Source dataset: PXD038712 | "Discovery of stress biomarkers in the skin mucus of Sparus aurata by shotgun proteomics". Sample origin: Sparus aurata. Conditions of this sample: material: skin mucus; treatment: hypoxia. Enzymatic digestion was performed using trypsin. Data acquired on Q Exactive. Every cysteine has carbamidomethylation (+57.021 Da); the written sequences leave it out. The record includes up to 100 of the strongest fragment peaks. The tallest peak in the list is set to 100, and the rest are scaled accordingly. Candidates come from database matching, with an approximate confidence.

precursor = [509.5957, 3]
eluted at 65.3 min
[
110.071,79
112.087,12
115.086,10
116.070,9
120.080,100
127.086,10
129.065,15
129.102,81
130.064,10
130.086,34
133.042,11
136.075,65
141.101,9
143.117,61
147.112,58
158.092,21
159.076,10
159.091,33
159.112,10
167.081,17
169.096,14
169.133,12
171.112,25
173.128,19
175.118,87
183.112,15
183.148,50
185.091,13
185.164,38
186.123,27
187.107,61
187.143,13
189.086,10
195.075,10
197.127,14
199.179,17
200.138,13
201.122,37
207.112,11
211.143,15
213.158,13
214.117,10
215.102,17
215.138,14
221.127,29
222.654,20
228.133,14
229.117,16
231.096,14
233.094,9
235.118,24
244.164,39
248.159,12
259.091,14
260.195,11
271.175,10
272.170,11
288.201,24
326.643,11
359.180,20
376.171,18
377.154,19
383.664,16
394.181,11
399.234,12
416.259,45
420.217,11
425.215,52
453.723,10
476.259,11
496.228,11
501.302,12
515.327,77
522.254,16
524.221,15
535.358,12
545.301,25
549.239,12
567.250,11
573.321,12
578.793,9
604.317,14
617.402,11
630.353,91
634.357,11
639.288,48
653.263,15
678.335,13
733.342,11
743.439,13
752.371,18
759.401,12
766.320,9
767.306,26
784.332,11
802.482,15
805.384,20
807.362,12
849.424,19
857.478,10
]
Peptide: QQHFENLDVQLR
Posterior probability: 99%
Calculated monoisotopic mass: 1525.7637 Da
Intensity explained: 32%
Bond coverage: 8 of 11
Organism: Sparus aurata
Order taken from the database: Q1-H3, F4-E5
Interpreted peaks: immonium F at 120.08, y_5 at 630.35, y_1 at 175.12, immonium H at 110.07, y_4 at 515.33, y_3 at 416.26, b_6-NH3 at 767.31, y_2 at 288.20, y_1-NH3 at 158.09, b_3-NH3 at 377.15, b_3-H2O at 376.17, b_6-H2O^2 at 383.66, b_4-NH3 at 524.22, b_5-NH3 at 653.26, y_6 at 743.44, y_3-NH3 at 399.23, immonium R-NH3 at 112.09, b_6 at 784.33, b_3 at 394.18, b_5-H2O^2 at 326.64, y_2-NH3 at 271.18, y_7 at 857.48, b_6-H2O at 766.32